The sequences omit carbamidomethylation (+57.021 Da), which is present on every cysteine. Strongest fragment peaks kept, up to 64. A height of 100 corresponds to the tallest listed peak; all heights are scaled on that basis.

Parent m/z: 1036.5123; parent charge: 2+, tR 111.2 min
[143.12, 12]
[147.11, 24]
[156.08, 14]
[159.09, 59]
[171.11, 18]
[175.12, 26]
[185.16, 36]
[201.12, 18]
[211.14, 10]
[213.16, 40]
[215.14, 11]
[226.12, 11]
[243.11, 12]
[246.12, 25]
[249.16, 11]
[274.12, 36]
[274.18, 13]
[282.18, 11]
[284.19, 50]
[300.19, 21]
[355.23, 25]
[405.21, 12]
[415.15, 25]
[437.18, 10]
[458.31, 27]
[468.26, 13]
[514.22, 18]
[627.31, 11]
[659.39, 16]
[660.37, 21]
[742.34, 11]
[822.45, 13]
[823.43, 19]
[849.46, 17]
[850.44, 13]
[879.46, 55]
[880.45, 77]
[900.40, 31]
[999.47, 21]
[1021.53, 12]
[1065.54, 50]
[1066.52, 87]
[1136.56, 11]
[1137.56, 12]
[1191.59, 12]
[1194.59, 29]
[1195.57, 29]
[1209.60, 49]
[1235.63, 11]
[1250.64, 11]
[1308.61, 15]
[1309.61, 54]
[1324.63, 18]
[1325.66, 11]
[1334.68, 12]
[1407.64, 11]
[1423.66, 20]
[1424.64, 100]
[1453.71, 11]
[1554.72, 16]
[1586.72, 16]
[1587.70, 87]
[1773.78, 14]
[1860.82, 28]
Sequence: GILAYTEDPIVSADIVGDSH
Posterior probability: 99%
Modified residues: none; Precursor mass error: -0.4 ppm; Intensity explained: 23%; Bond coverage: 13 of 19; Residues whose order the peaks leave open: G1-I2, T6-E7, P9-I10, S12-D14, G17-D18
Marked peaks:
143.12 → a2
156.08 → y1
171.11 → b2
243.11 → y2
282.18 → int(IVS-H2O)
284.19 → b3
300.19 → int(IVS)
355.23 → b4
415.15 → y4
514.22 → y5
627.31 → y6
900.40 → y9
999.47 → y10
1191.59 → y12-H2O
1209.60 → y12
1324.63 → y13
1554.72 → y15

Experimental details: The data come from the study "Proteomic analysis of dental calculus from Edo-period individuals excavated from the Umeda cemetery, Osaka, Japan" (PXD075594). Sample details: organism: Homo sapiens; material: dental calculus (archaeological). Protease for the digest: trypsin. Run on Q Exactive Plus, fragmented with HCD.